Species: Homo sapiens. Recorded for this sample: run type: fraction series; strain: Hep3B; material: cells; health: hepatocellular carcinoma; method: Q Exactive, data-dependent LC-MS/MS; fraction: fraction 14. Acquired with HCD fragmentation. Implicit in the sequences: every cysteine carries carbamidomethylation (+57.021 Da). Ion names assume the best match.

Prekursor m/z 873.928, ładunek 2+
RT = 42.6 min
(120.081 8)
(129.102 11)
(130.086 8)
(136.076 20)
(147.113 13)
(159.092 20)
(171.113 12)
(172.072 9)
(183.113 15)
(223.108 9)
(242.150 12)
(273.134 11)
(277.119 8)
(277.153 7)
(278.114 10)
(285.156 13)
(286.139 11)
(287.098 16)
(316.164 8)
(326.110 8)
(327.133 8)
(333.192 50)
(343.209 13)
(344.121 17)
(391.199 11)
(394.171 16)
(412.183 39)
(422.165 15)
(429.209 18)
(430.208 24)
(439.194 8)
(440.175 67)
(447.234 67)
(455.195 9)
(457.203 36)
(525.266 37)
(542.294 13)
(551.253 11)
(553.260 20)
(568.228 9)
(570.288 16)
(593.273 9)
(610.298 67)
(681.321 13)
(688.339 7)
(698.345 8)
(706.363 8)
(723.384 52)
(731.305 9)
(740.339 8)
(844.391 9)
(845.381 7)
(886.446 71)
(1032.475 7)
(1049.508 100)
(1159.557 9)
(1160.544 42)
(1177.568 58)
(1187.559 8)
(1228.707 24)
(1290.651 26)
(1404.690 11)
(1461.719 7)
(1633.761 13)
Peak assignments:
mz,ion
129.102,y1-H2O
130.086,y1-NH3
136.076,imm. Y
147.113,y1
159.092,imm. W
171.113,b2
172.072,internal GN
242.150,internal LQ
277.153,internal YL
278.114,internal YN
285.156,internal GNL
286.139,b3
287.098,internal DGN
316.164,y2-NH3
327.133,internal YY
333.192,y2
344.121,internal GDGN
391.199,internal LYN
429.209,a5
430.208,y3-NH3
439.194,b5-H2O
440.175,b5-NH3
447.234,y3
455.195,internal QYY
457.203,b5
542.294,a6
553.260,b6-NH3
570.288,b6
593.273,y4-NH3
610.298,y4
681.321,b7-NH3
698.345,b7
723.384,y5
886.446,y6
1032.475,y7-NH3
1049.508,y7
1160.544,y8-NH3
1177.568,y8
1290.651,y9
1404.690,y10
1461.719,y11
1633.761,y13
Likeliest peptide: IGDGNLQYYLYNWK
Chance of being right: 0.99
Modifications: none; Elemental formula: C83H115N19O23; Calculated mass: 1745.8413 Da; Cleavages seen: 13 of 13; From protein: Glycylpeptide N-tetradecanoyltransferase 1 (NMT1, P30419); Neutral mass: 1745.841 Da; Order taken from the database: none